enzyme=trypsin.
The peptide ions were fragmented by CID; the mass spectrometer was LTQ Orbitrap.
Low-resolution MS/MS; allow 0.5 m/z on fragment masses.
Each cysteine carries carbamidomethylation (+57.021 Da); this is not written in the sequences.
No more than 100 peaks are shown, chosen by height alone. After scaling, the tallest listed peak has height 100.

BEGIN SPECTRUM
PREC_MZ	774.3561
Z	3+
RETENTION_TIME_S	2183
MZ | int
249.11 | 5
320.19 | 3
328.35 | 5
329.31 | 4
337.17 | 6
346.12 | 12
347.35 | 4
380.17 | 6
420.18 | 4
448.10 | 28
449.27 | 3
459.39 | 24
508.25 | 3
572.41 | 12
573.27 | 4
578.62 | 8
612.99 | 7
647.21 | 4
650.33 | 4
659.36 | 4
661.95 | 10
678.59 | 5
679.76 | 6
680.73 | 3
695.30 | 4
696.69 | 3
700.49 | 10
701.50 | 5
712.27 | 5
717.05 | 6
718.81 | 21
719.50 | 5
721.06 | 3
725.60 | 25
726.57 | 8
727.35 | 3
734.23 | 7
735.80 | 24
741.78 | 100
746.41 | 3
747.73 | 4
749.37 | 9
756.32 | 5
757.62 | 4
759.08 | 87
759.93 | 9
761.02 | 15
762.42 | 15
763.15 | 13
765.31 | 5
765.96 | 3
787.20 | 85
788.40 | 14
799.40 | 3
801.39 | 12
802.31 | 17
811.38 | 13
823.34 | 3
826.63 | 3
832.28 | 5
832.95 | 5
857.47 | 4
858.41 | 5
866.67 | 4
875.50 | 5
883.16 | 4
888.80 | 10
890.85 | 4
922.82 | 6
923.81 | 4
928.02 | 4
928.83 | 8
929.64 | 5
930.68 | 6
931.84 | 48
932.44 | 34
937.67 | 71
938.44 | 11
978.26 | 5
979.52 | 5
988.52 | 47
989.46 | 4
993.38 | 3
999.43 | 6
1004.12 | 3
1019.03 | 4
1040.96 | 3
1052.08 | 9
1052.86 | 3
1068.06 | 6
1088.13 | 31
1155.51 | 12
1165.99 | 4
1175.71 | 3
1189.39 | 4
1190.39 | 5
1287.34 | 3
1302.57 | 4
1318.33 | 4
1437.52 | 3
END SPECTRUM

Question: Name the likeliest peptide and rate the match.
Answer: [Gln->pyro-Glu]-QHAQPNQPDS[Phospho]PQETQIIQAK 99%

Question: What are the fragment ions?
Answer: b2 249.11; b3 320.19; y3 346.12; b4 448.10; b4 13C 449.27; y4 459.39; y5 572.41; y5 13C 573.27; y10^2 578.62; b12-98^2 647.21; y11^2 661.95; y6 700.49; y6 13C 701.50; y13-98^2 718.81; parent-98^3 741.78; b13^2 761.02; b14-98^2 762.42; b7 787.20; y7 801.39; b14-18^2 802.31; b14^2 811.38; y15^2 888.80; y16-17^2 or y16-18^2 928.83; b16^2 931.84; y16^2 937.67; b17^2 988.52; b9 999.43; b19^2 1088.13; y10 1155.51; y12 1437.52

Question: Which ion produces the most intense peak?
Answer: m/z 741.78, ion parent-98^3, the whole peptide after loss of phosphoric acid.

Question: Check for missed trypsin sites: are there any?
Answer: Count: 0.